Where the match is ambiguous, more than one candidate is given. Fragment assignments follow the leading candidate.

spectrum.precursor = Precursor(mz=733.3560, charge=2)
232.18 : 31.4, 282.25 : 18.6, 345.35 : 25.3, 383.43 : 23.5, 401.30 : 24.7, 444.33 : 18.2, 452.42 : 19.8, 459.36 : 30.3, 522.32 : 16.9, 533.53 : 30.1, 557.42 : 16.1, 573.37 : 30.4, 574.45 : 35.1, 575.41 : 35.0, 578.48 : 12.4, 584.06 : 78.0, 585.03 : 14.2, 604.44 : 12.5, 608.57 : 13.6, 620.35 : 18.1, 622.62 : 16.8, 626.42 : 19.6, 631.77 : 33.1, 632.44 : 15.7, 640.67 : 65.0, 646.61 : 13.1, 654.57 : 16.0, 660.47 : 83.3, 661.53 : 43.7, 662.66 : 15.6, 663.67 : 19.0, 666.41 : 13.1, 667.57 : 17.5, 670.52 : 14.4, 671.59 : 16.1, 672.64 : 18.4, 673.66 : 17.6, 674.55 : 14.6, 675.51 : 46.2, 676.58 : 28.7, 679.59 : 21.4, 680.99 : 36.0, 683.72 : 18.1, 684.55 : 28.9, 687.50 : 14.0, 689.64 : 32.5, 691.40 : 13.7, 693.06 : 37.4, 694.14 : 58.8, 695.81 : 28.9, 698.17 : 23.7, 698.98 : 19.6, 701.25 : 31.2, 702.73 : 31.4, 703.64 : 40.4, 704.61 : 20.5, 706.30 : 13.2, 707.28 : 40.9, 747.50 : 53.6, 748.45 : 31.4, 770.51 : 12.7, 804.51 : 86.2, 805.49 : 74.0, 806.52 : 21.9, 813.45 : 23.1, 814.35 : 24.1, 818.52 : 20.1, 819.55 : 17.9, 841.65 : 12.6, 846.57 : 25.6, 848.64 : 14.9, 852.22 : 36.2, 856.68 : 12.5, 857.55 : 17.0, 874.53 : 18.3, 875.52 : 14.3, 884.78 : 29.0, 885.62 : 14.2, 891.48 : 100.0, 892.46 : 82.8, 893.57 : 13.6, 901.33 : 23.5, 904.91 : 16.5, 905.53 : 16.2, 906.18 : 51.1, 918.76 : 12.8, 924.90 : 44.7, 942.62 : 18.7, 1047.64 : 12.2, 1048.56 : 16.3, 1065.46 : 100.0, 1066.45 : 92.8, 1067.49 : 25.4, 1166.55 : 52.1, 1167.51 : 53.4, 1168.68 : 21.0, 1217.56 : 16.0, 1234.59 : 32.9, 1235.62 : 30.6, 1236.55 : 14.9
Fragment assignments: 232.18 -> y(2) +GR; 345.35 -> y(3) +I; 459.36 -> y(4) +N; 573.37 -> y(5) +N; 660.47 -> y(6) +S; 747.50 -> y(7) +S; 804.51 -> y(8) +G; 891.48 -> y(9) +S; 1234.59 -> b(12); 874.53 -> y(9)-NH3; 557.42 -> b(5)-H2O; 661.53 -> y(6) isotope; 748.45 -> y(7) isotope; 1235.62 -> b(12) isotope
Possible peptides: {"ISITC(cam)SGSSNNIGR": 0.99}
Modifications: carbamidomethylation on C5
Elemental formula: C57H100N20O23S
Monoisotopic mass: 1464.6991 Da
Cleavages seen: 8 of 13
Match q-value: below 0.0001
From protein: Ig lamda chain variable region (A0A6B9SE47)
Organism: Bos taurus
Residues the ladder does not order: I1-C5, G13-R14

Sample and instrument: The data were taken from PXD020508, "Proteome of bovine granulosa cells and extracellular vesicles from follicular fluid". The biological source of the sample is Bos taurus. Ultracentrifugation-isolated follicular fluid EVs and granulosa cells; 80 µg protein SDS-PAGE into 10 slices, DTT/iodoacetamide, in-gel trypsin digestion; nanoLC C18 (50 cm), LTQ Orbitrap Velos, positive DDA top-20 CID. Conditions of this sample: material: follicular fluid extracellular vesicles; setting: small antral follicles 3-6 mm; extract: SDS-PAGE 10 bands, in-gel trypsin digest. The digest was prepared with trypsin. Instrument used: LTQ Orbitrap Velos. Fragment masses are of low resolution, good to about 0.5 m/z.